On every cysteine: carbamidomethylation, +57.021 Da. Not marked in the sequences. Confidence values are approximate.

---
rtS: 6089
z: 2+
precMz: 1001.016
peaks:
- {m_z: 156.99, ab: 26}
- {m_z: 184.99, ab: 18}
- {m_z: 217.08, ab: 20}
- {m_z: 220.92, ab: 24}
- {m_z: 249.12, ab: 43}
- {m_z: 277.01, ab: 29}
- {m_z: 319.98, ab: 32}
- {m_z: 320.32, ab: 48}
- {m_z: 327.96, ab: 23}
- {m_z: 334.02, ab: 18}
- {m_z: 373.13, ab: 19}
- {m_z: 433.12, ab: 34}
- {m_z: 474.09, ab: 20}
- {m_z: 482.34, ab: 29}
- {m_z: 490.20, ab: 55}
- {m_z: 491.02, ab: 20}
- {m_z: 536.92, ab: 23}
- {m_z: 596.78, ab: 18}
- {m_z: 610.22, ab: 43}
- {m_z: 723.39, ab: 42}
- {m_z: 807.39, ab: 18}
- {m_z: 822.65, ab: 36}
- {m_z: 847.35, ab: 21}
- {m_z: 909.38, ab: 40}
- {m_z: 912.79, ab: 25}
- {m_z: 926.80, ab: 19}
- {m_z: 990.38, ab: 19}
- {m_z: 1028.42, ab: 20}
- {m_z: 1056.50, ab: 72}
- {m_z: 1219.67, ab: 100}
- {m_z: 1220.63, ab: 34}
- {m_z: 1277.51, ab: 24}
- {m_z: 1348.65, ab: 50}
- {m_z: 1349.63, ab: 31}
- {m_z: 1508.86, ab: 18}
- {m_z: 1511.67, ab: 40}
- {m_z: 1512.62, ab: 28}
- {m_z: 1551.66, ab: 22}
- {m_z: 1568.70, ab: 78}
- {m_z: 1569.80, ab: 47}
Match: (carb)-LYLGYEYFSVIQHLGR
Match confidence: 85%
Runners-up: something unlisted, 15%
Mods: carbamylation on the N-terminus | Elemental formula: C95H137N23O25 | Matched intensity: 62% | Bond coverage: 11 of 15 | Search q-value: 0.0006 | Measured neutral mass: 2000.017 Da | Stretches of unproven order: S9-V10, H13-R16
Peaks accounted for: 1219.67 (y10) | 1568.70 (y13) | 1056.50 (y9) | 490.20 (b4) | 1348.65 (y11) | 1569.80 (y13 13C) | 610.22 (y5) | 723.39 (y6) | 909.38 (y8) | 1511.67 (y12) | 433.12 (b3) | 1220.63 (y10 13C) | 319.98 (b2) | 1349.63 (y11 13C) | 482.34 (y4) | 1512.62 (y12 13C) | 156.99 (b1) | 1551.66 (y13-17) | 491.02 (b4 13C)

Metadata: Protease for the digest: trypsin. Fragmentation technique: HCD. Fragment tolerance: 0.5 m/z.